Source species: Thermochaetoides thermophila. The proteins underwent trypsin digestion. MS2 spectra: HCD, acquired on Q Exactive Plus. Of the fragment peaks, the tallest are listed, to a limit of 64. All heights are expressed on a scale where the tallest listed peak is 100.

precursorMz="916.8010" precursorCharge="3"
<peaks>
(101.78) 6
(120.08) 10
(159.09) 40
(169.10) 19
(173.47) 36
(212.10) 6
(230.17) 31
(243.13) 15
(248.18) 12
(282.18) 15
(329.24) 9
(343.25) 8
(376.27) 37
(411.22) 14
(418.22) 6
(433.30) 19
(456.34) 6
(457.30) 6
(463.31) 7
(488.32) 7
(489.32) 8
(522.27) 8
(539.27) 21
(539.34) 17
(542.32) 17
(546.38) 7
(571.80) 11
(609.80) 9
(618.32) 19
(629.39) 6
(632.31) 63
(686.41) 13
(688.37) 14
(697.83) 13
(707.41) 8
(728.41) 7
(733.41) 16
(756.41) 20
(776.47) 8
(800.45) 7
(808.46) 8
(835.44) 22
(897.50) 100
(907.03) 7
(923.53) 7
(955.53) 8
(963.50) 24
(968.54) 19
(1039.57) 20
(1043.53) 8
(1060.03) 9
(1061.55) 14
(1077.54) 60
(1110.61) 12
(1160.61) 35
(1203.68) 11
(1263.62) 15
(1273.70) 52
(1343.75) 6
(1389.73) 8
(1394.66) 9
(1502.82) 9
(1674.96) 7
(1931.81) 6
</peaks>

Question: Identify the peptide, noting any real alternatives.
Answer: [TMT6plex]-TDELFQNWMMLAAAPNFYK[TMT6plex], probability 99%

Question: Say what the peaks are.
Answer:
376.27,y1
539.34,y2
686.41,y3
800.45,y4
897.50,y5
968.54,y6
1039.57,y7
1110.61,y8
688.37,b4
835.44,b5
963.50,b6
1077.54,b7
1263.62,b8
1394.66,b9
120.08,F immonium
159.09,W immonium
230.17,cleaved tag